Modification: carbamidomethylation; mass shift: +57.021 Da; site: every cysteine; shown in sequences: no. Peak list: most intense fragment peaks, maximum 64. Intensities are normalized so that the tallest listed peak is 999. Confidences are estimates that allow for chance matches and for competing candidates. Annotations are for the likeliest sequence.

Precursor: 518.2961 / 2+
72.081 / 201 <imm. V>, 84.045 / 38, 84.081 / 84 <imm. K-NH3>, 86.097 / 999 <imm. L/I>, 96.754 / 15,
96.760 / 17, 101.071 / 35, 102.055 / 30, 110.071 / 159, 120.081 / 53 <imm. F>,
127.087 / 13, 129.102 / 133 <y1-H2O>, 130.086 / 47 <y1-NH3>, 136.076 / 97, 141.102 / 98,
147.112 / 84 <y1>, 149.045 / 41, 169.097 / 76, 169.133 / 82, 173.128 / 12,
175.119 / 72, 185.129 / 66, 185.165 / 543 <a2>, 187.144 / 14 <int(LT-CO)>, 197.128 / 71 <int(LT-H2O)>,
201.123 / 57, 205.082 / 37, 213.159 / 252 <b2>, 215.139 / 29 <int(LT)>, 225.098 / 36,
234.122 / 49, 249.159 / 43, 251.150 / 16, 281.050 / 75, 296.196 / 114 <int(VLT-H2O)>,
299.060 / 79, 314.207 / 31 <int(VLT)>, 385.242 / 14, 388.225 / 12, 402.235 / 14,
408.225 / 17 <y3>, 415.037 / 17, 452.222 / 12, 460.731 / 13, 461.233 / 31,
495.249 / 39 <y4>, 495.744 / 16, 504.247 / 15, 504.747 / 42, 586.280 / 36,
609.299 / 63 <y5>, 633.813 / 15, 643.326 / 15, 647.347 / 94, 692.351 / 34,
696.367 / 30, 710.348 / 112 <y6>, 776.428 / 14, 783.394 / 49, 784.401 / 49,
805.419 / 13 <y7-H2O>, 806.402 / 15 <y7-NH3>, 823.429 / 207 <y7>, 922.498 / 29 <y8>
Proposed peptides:
#1 IVLTNSNFK (secure)
Mods: none | Formula: C47H78N12O14

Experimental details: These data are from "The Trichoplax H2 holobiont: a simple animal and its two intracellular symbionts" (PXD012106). Sample origin: Trichoplax sp. H2. Sample conditions: material: whole animals. Protein digestion was performed with trypsin. Acquisition details: instrument Q Exactive, fragmentation HCD.